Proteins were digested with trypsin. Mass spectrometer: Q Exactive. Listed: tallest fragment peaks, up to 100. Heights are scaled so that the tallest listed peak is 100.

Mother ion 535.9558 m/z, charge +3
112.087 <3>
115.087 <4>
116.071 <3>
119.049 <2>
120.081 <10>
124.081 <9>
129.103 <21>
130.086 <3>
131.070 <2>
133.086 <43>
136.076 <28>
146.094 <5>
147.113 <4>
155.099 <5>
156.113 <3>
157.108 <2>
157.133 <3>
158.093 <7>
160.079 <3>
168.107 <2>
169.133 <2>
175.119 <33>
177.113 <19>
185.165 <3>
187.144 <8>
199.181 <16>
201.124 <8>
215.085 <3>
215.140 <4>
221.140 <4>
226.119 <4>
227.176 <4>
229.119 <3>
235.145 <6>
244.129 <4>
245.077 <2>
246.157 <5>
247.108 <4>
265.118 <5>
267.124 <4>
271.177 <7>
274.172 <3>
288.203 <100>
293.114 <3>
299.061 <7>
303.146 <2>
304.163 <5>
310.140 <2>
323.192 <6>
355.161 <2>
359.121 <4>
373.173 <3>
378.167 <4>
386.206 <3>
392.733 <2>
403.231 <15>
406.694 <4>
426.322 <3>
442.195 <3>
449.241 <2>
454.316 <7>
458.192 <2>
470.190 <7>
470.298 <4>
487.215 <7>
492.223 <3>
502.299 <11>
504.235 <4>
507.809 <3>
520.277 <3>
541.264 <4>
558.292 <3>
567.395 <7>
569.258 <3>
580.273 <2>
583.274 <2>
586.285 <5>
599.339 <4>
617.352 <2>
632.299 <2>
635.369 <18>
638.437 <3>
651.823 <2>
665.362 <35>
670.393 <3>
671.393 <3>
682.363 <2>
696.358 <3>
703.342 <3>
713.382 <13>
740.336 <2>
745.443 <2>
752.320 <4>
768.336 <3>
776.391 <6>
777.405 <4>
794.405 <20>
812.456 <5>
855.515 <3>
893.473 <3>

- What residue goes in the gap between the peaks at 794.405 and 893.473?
  The peaks are 99.068 apart, matching valine (V) with residue mass 99.068.

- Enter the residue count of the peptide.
  13 amino acid residues.

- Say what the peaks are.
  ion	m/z
y1	175.119
y2	288.203
y3	403.231
y4	502.299
y5	665.362
y6	794.405
y7	893.473
b2	227.176
b4	470.298
b5	599.339
b6	713.382
b7	812.456
y1-H2O	157.108
y1-NH3	158.093
y2-NH3	271.177
y3-NH3	386.206
y6-H2O	776.391
b3-H2O^2	169.133
b6-NH3	696.358
a2	199.181
VE-CO internal	201.124
VE internal	229.119
KD internal	244.129
DE internal	245.077
EY-CO internal	265.118
EY internal	293.114
KDE-H2O internal	355.161
DEN internal	359.121
KDE internal	373.173
YVD internal	378.167
DENV internal	458.192
KDEN internal	487.215
imm(R-NH3)	112.087
imm(Y)	136.076

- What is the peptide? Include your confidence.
  LIKDENVEYVDIR (high, 99%)

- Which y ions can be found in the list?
  y1, y2, y3, y4, y5, y6 and y7.

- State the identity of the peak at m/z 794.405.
  The peak at m/z 794.405 is assigned to y6, which represents the last 6 residues (EYVDIR), charge 1+.

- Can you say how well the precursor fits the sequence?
  The calculated m/z is 535.9543, so the error is +2.9 ppm.

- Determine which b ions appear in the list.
  b2, b4, b5, b6 and b7.